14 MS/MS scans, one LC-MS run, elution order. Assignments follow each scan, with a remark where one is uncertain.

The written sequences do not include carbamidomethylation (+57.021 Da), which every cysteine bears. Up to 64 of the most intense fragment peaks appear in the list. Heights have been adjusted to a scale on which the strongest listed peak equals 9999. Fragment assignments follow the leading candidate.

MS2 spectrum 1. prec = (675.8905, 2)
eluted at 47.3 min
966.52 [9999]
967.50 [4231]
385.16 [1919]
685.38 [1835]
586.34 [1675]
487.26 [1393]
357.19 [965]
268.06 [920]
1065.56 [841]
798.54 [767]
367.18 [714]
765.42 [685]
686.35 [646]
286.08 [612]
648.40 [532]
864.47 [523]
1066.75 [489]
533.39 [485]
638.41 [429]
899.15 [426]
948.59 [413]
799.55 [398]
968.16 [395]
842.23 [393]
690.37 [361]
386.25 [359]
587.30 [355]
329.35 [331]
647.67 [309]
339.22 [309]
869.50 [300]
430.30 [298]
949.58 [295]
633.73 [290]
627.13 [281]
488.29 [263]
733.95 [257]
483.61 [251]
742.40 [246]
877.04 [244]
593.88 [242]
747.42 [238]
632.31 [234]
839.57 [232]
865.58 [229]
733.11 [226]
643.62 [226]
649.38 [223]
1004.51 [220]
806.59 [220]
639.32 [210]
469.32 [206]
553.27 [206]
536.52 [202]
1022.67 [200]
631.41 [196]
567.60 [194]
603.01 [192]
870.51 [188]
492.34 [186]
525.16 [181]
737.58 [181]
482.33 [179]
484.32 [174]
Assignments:
b2-18 268.06
b2 286.08
a3 357.19
b3-18 367.18
b3 385.16
b3 iso1 386.25
y4 430.30
y5-18 469.32
y5 487.26
y5 iso1 488.29
b5 553.27
y6 586.34
y6 iso1 587.30
b6-18 648.40
y7 685.38
y7 iso1 686.35
b7-18 747.42
b7 765.42
y8 798.54
y8 iso1 799.55
b8 864.47
b8 iso1 865.58
y9 869.50
y9 iso1 870.51
y10-18 948.59
y10 966.52
y10 iso1 967.50
b10-18 1004.51
b10 1022.67
y11 1065.56
y11 iso1 1066.75
Sequences that fit: {"[+27.9949]-KEVPAIVVGTPGR": "leaning, 80%", "K[+27.9949]EVPAIVVGTPGR": "doubtful, 5%"}
Species: Trypanosoma cruzi

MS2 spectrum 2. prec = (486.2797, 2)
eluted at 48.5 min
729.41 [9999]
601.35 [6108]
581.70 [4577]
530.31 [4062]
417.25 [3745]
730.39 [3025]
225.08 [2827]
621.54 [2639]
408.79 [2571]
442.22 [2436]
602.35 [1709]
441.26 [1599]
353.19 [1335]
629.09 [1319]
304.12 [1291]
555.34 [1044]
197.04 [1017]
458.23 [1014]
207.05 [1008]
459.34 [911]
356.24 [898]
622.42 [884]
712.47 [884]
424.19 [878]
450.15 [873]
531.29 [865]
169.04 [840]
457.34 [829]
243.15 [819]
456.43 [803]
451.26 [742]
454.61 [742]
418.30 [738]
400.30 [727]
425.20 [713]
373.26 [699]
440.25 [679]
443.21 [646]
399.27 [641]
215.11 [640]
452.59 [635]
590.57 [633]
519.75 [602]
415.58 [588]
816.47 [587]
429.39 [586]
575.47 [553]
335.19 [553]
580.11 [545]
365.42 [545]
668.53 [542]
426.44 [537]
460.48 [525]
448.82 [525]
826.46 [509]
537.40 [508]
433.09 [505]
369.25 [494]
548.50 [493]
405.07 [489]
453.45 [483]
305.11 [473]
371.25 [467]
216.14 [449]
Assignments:
a2 215.11
b2-18 225.08
b2 243.15
y2 304.12
b3-18 353.19
b3 371.25
y3-18 399.27
y7^2 408.79
y3 417.25
y3 iso1 418.30
b4-18 424.19
b4 442.22
b4 iso1 443.21
y4 530.31
y4 iso1 531.29
b5 555.34
y5 601.35
y5 iso1 602.35
b6 668.53
y6 729.41
y6 iso1 730.39
y7 816.47
Sequences that fit: {"[+42.0106]-LSQALIER": "leaning, 75%"}

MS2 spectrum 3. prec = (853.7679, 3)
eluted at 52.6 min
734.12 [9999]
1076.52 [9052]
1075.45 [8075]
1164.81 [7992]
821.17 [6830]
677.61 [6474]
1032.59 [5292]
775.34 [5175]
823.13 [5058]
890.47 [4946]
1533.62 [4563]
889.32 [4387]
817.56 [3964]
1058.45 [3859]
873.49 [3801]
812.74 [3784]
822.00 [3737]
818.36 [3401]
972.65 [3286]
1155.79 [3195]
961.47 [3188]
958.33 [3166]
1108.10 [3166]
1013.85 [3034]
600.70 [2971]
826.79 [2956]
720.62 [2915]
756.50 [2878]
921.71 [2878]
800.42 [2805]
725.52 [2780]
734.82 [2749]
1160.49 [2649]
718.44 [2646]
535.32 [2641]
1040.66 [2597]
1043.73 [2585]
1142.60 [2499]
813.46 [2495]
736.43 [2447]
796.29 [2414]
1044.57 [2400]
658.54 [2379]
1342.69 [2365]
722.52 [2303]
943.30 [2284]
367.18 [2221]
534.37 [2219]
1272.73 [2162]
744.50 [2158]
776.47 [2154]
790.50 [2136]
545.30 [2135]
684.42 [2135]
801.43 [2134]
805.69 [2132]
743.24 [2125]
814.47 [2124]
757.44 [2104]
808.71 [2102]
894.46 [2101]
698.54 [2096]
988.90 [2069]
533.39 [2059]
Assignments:
b13-18^2 677.61
y6 718.44
b14-18^2 734.12
y7 775.34
y7 iso1 776.47
b15^2 800.42
b8 873.49
y8 889.32
b18^2 921.71
b9 972.65
b20^2 1043.73
y10-17 1058.45
y10 1075.45
b21^2 1108.10
b22-18^2 1155.79
b22^2 1164.81
Sequences that fit: {"KVTSTENIVQVATIS[+27.9949]ANGDEELGR": "tentative, 40%"}

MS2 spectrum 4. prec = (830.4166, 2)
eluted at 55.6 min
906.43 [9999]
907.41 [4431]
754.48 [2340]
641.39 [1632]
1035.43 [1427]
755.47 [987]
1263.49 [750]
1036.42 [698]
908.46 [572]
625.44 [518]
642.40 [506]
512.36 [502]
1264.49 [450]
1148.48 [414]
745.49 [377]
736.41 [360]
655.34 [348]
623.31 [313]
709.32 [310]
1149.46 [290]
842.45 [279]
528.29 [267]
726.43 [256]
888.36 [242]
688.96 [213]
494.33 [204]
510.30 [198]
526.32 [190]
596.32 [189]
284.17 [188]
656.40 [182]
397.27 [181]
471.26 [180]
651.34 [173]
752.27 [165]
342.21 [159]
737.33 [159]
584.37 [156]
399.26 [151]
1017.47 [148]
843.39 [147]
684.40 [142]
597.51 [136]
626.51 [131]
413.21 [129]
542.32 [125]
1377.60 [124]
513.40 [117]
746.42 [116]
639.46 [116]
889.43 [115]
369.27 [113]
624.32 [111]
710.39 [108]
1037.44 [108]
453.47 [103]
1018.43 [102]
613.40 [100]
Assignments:
b5-18 494.33
b5 512.36
b5 iso1 513.40
y5 623.31
y5 iso1 624.32
b6 625.44
b6 iso1 626.51
y12^2 688.96
a7 726.43
b7-18 736.41
b7-18 iso1 737.33
y13^2 745.49
b7 754.48
b7 iso1 755.47
y8-18 888.36
y8 906.43
y8 iso1 907.41
y9 1035.43
y9 iso1 1036.42
y10 1148.48
y10 iso1 1149.46
y11 1263.49
y11 iso1 1264.49
Sequences that fit: {"AVLIDLEPGT[+27.9949]M[+15.9949]DSVR": "leaning, 65%", "AVLIDLEPGTM[+15.9949]DS[+27.9949]VR": "doubtful, 20%"}

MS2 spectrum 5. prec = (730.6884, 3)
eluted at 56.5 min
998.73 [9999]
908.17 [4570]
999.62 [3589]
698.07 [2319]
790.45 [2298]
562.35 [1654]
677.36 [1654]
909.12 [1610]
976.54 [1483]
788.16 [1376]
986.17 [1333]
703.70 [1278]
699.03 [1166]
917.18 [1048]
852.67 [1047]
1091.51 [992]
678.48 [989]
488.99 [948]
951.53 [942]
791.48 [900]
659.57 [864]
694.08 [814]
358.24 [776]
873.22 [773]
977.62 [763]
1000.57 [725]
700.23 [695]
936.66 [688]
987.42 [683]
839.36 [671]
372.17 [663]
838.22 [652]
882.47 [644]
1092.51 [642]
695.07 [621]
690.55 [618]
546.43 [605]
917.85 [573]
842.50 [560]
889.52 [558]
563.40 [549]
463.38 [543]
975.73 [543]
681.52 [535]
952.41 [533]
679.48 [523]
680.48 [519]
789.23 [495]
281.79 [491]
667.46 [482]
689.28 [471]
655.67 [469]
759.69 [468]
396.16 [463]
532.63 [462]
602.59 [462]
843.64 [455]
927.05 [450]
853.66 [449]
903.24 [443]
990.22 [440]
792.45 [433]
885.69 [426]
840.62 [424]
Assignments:
b3 358.24
y3 463.38
y8^2 488.99
y9^2 546.43
y4 562.35
y4 iso1 563.40
y11^2 659.57
y5 677.36
y14^2 788.16
y6 790.45
y6 iso1 791.48
y15^2 852.67
y7 889.52
y16-18^2 908.17
y16^2 917.18
y8 976.54
y8 iso1 977.62
y17^2 998.73
y9 1091.51
y9 iso1 1092.51
Sequences that fit: {"GHYT[+27.9949]EGAELIDSVLDVCRK": "leaning, 80%", "[+27.9949]-GHYTEGAELIDSVLDVCRK": "doubtful, 5%"}

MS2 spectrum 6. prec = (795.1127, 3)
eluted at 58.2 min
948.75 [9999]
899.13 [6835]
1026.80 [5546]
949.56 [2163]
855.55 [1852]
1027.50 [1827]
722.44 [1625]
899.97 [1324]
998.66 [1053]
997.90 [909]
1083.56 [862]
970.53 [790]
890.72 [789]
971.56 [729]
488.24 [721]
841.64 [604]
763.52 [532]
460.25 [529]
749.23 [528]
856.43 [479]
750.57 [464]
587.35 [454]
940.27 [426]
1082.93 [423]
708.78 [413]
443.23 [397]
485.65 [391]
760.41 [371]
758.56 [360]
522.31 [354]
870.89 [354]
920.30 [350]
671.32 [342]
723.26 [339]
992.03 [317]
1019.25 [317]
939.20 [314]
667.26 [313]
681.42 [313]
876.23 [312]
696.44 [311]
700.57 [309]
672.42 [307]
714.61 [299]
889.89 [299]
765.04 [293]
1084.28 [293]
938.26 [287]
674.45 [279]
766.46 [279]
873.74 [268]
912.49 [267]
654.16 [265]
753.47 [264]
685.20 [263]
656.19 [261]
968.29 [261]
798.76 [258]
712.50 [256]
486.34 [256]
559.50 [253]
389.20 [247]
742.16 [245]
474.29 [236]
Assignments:
b4 389.20
b5 488.24
b6 587.35
b7 674.45
y21^3 722.44
y16^2 or y8-18 855.55
y17^2 899.13
y18^2 948.75
y9 970.53
y19^2 997.90
y20^2 1026.80
y21^2 1083.56
Sequences that fit: {"AFIGVVSNPVNS[+27.9949]TVPIAAETLKK": "tentative, 50%", "AFIGVVSNPVNST[+27.9949]VPIAAETLKK": "doubtful, 35%"}
Species: Trypanosoma cruzi

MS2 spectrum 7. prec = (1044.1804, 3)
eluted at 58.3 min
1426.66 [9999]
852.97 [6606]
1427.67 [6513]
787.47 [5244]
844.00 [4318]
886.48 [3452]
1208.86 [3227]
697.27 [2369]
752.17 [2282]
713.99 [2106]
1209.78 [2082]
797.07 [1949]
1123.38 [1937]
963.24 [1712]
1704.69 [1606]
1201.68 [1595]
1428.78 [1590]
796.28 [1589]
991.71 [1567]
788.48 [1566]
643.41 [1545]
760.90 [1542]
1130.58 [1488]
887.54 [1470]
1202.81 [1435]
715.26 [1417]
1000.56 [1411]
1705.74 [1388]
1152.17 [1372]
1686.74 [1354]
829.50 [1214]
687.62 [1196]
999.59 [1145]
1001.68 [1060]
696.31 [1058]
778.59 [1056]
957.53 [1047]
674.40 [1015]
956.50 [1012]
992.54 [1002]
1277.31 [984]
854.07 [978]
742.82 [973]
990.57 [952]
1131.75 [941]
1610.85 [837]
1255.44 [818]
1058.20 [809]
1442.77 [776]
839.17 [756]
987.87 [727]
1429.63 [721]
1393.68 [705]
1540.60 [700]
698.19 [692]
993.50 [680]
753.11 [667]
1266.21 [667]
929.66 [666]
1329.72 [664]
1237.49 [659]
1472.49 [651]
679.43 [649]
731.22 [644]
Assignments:
y6 643.41
b6-18 or b12^2 697.27
y14^2 713.99
b6 715.26
b13^2 760.90
b14-18^2 787.47
b14^2 796.28
y16-18^2 797.07
y8 829.50
b15-18^2 844.00
b15^2 852.97
y9 886.48
y9 iso1 887.54
y18-18^2 929.66
b17-18^2 956.50
y10 999.59
b20^2 1123.38
y11 1130.58
y11 iso1 1131.75
y12 1201.68
y12 iso1 1202.81
y23^2 1208.86
b11-18 1237.49
b11 1255.44
y24^2 1277.31
y13 1329.72
y14 1426.66
y14 iso1 1427.67
y16 1610.85
b15-18 1686.74
b15 1704.69
b15 iso1 1705.74
Sequences that fit: {"EN[+0.9840]GFEHPSEVQHQALPQAMLGADILAQAK": "confident, 98%"}
Species: Trypanosoma cruzi; Order taken from the database: E1-E5, P7-Q11, H12-Q13, A22-D23, I24-K29

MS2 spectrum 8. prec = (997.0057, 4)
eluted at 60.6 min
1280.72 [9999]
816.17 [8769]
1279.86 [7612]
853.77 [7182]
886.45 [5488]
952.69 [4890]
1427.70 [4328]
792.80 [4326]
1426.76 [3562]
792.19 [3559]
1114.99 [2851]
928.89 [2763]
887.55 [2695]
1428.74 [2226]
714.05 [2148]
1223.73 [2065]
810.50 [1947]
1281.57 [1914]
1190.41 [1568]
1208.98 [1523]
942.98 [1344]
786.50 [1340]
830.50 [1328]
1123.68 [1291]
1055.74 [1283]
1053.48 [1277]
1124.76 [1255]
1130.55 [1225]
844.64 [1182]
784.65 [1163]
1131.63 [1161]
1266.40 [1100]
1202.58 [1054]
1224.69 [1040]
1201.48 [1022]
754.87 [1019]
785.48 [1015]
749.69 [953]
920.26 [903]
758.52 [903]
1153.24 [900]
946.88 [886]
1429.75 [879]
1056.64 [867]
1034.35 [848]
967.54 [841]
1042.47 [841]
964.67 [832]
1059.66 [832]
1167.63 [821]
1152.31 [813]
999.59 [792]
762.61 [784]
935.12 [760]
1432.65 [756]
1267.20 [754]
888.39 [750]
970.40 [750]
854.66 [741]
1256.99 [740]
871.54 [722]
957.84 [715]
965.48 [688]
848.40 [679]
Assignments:
y14^2 714.05
y7 758.52
b21^3 792.80
b22^3 816.17
b23^3 853.77
y9 886.45
y9 iso1 887.55
b26^3 952.69
b9-17 967.54
y10 999.59
b19^2 1055.74
b20-18^2 or b31^3 1114.99
y11 1130.55
y12 1201.48
y23^2 1208.98
b22^2 1223.73
b23^2 1279.86
y14 1426.76
b13 1432.65
Sequences that fit: {"SELANAIREN[+0.9840]GFEHPSEVQHQALPQAMLGADILAQAK": "tentative, 40%", "SELANAIRENGFEHPSEVQHQALPQAMLGADILAQAK selected as M+1": "tentative, 40%", "SELAN[+0.9840]AIRENGFEHPSEVQHQALPQAMLGADILAQAK": "doubtful, 5%"}
Species: Trypanosoma cruzi

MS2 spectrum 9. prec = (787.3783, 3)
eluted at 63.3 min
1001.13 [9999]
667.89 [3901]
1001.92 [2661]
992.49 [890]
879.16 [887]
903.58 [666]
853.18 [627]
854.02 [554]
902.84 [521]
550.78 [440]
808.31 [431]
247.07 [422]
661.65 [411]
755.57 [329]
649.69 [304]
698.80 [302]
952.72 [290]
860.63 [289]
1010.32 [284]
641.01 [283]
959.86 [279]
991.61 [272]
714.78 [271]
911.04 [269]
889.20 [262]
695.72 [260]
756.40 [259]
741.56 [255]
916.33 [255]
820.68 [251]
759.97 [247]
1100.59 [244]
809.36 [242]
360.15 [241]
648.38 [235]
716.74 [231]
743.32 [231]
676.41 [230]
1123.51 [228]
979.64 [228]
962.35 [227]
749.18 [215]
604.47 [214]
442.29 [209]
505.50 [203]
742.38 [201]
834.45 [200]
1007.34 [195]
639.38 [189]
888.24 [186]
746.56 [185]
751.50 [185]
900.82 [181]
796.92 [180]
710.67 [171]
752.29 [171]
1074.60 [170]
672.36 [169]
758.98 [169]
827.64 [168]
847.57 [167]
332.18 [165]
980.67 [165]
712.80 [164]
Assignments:
b2 247.07
b3 360.15
y7 648.38
y19^3 667.89
y14^2 716.74
y8 808.31
y8 iso1 809.36
y9 879.16
y17^2 902.84
y19^2 1001.13
y10 1010.32
y11 1123.51
Sequences that fit: {"[+26.0157]-YGIPVVLCGHDLMACAQTGSGK": "fairly confident, 85%"}
Species: Trypanosoma cruzi; Order taken from the database: Y1-G2, P4-V5, V6-C8, G9-D11, A16-K22

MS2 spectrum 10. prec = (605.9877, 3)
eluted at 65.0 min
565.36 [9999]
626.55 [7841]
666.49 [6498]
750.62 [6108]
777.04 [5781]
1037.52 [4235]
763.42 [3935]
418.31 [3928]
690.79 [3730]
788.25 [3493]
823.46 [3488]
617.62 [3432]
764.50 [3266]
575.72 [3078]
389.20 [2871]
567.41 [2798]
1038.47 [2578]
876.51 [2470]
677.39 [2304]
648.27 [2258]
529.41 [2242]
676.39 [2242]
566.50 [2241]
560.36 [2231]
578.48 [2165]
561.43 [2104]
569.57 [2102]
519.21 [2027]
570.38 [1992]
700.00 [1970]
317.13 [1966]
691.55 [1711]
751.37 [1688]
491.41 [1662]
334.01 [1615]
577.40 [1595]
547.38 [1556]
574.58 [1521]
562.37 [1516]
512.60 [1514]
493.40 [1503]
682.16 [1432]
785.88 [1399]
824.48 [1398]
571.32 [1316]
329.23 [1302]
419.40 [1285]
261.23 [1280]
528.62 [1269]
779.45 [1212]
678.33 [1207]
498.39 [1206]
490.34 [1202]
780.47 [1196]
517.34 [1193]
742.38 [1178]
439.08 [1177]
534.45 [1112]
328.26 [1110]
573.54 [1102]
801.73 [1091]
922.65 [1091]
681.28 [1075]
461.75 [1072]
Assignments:
y3 317.13
y4 418.31
y4 iso1 419.40
b9^2 461.75
b10^2 519.21
y5 565.36
y5 iso1 566.50
b11^2 575.72
b12-18^2 617.62
b12^2 626.55
y6 666.49
b13^2 700.00
b14^2 750.62
b15-18^2 777.04
y7 779.45
b15^2 785.88
b8 823.46
b8 iso1 824.48
b10 1037.52
b10 iso1 1038.47
Sequences that fit: {"[+27.9949]-VPTPDVSVVDLTFTAAR": "doubtful, 20%", "VPTPDVS[+27.9949]VVDLTFTAAR": "doubtful, 10%", "VPT[+27.9949]PDVSVVDLTFTAAR": "doubtful, 5%"}

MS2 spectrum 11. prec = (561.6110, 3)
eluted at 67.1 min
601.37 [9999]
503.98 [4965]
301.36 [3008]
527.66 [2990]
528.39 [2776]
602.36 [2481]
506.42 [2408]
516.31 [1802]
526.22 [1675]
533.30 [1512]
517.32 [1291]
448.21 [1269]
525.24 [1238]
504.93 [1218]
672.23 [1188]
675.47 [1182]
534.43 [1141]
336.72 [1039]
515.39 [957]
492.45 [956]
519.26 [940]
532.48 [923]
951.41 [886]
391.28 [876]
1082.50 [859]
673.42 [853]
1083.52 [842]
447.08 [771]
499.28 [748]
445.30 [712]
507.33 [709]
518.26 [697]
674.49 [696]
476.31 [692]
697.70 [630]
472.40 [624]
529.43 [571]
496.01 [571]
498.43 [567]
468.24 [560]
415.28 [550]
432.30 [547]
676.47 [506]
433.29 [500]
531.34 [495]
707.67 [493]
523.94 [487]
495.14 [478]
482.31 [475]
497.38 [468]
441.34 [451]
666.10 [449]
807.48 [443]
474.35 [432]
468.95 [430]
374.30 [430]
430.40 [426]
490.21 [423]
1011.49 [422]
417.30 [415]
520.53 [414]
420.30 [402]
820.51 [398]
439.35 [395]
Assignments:
y5^2 301.36
y6^2 336.72
y3 391.28
y9^2 or y4 503.98
b8^2 506.42
y5 601.37
y5 iso1 602.36
y6 672.23
b6 807.48
b8 1011.49
b9 1082.50
Sequences that fit: {"LHFFMMGFAPLTS[+27.9949]R": "tentative, 60%", "LHFFMMGFAPLT[+27.9949]SR": "doubtful, 30%"}

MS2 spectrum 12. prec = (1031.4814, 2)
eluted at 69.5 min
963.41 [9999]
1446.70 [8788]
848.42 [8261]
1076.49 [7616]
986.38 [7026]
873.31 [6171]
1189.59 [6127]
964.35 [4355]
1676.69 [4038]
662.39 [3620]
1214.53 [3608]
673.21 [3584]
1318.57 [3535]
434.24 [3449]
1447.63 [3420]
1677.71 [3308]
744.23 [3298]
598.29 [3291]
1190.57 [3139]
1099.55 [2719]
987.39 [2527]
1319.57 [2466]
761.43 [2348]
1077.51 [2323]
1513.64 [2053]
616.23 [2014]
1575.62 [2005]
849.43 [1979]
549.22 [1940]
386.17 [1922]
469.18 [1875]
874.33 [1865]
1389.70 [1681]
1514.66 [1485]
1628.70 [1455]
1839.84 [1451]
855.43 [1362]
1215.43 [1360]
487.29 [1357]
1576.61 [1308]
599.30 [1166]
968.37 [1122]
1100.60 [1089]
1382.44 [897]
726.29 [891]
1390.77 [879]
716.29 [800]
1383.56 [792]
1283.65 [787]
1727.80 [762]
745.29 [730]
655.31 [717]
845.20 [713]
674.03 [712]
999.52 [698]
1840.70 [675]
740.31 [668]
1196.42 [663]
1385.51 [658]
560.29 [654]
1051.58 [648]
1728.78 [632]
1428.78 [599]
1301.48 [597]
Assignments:
b3 386.17
y3 434.24
b4-18 469.18
b4 487.29
y4 549.22
b5-18 598.29
b5-18 iso1 599.30
b5 616.23
b6-18 655.31
y5 662.39
b6 673.21
b6 iso1 674.03
a7 716.29
b7-18 726.29
b7 744.23
b7 iso1 745.29
y6 761.43
a8 845.20
y7 848.42
y7 iso1 849.43
b8-18 or b16-18^2 855.43
b8 873.31
b8 iso1 874.33
y8 963.41
y8 iso1 964.35
b9-18 968.37
b9 986.38
b9 iso1 987.39
y9 1076.49
y9 iso1 1077.51
b10 1099.55
b10 iso1 1100.60
y10 1189.59
y10 iso1 1190.57
b11-18 1196.42
b11 1214.53
b11 iso1 1215.43
b12-18 1283.65
b12 1301.48
y11 1318.57
y11 iso1 1319.57
y12 1389.70
y12 iso1 1390.77
y13-18 1428.78
y13 1446.70
y13 iso1 1447.63
b14 1513.64
b14 iso1 1514.66
y14 1575.62
y14 iso1 1576.61
b15 1628.70
y15 1676.69
y15 iso1 1677.71
b16 1727.80
b16 iso1 1728.78
y16 1839.84
y16 iso1 1840.70
Sequences that fit: {"[+27.9949]-GHYTEGAELIDSVLDVCR": "fairly confident, 90%"}
Order taken from the database: G1-H2, C17-R18

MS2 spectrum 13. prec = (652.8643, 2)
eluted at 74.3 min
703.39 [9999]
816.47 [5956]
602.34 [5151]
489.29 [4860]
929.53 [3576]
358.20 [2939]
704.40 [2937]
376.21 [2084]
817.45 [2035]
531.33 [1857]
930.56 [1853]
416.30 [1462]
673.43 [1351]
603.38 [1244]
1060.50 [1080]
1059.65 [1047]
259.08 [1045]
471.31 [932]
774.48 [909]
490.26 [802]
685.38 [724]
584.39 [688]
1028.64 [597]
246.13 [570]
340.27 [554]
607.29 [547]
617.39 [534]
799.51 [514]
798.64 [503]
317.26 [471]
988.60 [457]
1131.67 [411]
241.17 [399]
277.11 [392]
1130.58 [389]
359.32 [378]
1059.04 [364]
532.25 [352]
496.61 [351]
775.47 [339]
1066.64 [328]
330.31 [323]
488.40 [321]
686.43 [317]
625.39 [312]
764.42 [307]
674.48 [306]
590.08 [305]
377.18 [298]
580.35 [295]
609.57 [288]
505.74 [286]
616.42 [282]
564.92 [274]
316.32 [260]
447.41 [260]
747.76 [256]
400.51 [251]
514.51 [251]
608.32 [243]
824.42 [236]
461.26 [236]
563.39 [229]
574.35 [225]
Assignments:
y2 246.13
b2-18 259.08
b2 277.11
y3 317.26
b3-18 358.20
b3-18 iso1 359.32
b3 376.21
b3 iso1 377.18
y4 416.30
a4 461.26
b4-18 471.31
b4 489.29
b4 iso1 490.26
y5 531.33
y5 iso1 532.25
a5 574.35
b5-18 584.39
b5 602.34
b5 iso1 603.38
b6 673.43
b6 iso1 674.48
y7-18 685.38
y7 703.39
y7 iso1 704.40
b7 774.48
b7 iso1 775.47
y8-17 799.51
y8 816.47
y8 iso1 817.45
y9 929.53
y9 iso1 930.56
b9 988.60
y10 1028.64
b10 1059.65
b11 1130.58
Sequences that fit: {"[+42.0106]-FSVLIATDVAAR": "fairly confident, 85%"}
Species: Trypanosoma cruzi; Order taken from the database: F1-S2

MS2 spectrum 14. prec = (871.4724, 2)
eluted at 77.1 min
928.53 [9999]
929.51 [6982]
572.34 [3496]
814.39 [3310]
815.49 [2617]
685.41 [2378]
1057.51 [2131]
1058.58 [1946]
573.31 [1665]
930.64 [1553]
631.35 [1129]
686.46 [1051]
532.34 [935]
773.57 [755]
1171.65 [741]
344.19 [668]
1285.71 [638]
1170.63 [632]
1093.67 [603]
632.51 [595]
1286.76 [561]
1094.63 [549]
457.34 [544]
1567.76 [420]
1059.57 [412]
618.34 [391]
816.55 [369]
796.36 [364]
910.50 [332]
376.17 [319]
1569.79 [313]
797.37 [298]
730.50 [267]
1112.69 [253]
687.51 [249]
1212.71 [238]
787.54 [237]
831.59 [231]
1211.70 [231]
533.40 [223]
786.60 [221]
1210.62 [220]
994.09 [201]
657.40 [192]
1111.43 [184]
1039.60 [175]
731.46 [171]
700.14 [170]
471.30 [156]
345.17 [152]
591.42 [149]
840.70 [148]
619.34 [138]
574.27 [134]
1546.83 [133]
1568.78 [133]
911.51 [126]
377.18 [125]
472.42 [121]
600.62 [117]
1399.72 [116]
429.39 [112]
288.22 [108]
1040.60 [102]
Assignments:
y2 288.22
b3 344.19
b4 457.34
y4 532.34
y4 iso1 533.40
b5 572.34
b5 iso1 573.31
y5 631.35
y5 iso1 632.51
b6 685.41
b6 iso1 686.46
y6 730.50
y13^2 773.57
b7-18 796.36
b7 814.39
y7 831.59
y8-18 910.50
y8 928.53
y8 iso1 929.51
y9-18 1039.60
y9 1057.51
b10-18 1093.67
y10 1170.63
b11 1210.62
y11 1285.71
y11 iso1 1286.76
b14 1567.76
b14 iso1 1568.78
Sequences that fit: {"[+26.0157]-AVFLDLEPTVVDEIR": "fairly confident, 90%"}
Order taken from the database: A1-V2, D12-E13

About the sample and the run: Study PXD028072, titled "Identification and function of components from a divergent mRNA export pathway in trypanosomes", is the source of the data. The sample under study is from Trypanosoma cruzi Dm28c. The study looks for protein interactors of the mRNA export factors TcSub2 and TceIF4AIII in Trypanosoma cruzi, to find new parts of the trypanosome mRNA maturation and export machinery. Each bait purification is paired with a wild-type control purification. Experimental condition: strain: Dm28c; treatment: pull-down bait TcSub2. enzyme=trypsin. Tandem mass spectra were obtained on LTQ Orbitrap XL ETD. MS2 resolution: low (0.5 m/z tolerance).